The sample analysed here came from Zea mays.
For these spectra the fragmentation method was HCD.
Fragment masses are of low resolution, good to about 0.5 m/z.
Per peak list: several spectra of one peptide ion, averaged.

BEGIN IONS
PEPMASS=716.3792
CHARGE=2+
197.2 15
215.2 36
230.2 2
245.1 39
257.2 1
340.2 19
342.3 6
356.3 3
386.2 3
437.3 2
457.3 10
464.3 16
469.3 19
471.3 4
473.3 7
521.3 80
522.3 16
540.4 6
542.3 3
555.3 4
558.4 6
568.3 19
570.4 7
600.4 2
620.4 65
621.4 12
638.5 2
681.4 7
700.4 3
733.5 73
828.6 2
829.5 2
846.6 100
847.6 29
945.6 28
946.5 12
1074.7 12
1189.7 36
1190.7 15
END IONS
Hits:
* EIDEVLLVGGMTR (very high, 99%)
Mods: none | Molecular formula: C61H106N16O21S | Theoretical neutral mass: 1430.7439 Da | Backbone bonds with an ion: 8 of 12
Peak assignments:
215.2,a2
340.2,b3-H2O
464.3,y4
469.3,b4-H2O
473.3,y9++
521.3,y5
522.3,y5 M+1
558.4,a5
568.3,b5-H2O
620.4,y6
621.4,y6 M+1
681.4,b6-H2O
733.5,y7
828.6,y8-H2O
829.5,y8-NH3
846.6,y8
847.6,y8 M+1
945.6,y9
946.5,y9 M+1
1074.7,y10
1189.7,y11
1190.7,y11 M+1